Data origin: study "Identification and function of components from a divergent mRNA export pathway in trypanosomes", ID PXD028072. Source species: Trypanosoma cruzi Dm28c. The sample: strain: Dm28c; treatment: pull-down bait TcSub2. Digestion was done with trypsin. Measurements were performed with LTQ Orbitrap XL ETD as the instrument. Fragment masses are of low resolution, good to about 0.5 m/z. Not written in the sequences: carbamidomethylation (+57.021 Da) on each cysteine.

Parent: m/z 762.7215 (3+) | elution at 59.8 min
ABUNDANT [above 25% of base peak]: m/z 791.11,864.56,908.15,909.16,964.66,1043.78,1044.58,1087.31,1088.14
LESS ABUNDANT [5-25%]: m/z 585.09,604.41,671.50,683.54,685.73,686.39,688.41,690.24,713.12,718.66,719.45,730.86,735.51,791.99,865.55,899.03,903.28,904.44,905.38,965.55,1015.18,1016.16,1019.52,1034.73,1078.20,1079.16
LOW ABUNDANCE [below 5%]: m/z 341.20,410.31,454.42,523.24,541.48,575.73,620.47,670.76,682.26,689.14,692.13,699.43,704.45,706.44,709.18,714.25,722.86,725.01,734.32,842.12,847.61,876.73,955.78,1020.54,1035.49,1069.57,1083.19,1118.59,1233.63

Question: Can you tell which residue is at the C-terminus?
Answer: It is lysine (K).

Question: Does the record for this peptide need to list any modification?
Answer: No modification to report.

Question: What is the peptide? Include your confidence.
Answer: {"ISGTLSFPLHDVDGEDLETLK": "firm, 99%"}

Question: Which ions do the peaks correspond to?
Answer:
341.20: b4-H2O
688.41: b7-H2O
690.24: y19-H2O(3+)
706.44: b7
718.66: y6
791.11: y14(2+)
847.61: y7
864.56: y15(2+)
904.44: y8
905.38: y8 M+1
908.15: y16(2+)
964.66: y17(2+)
1015.18: y18(2+)
1019.52: y9
1020.54: y9 M+1
1034.73: y19-H2O(2+)
1043.78: y19(2+)
1078.20: y20-H2O(2+)
1087.31: y20(2+)
1118.59: y10
1233.63: y11

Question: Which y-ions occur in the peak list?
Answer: y6, y7, y8, y9, y10, y11, y14, y15, y16, y17, y18, y19 and y20.

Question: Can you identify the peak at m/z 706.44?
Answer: Peak at m/z 706.44, assigned b7: the first 7 residues (ISGTLSF), charge 1+.

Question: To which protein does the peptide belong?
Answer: ATP-dependent RNA helicase (TCDM_09236, V5D6H9), residues 2198 to 2218.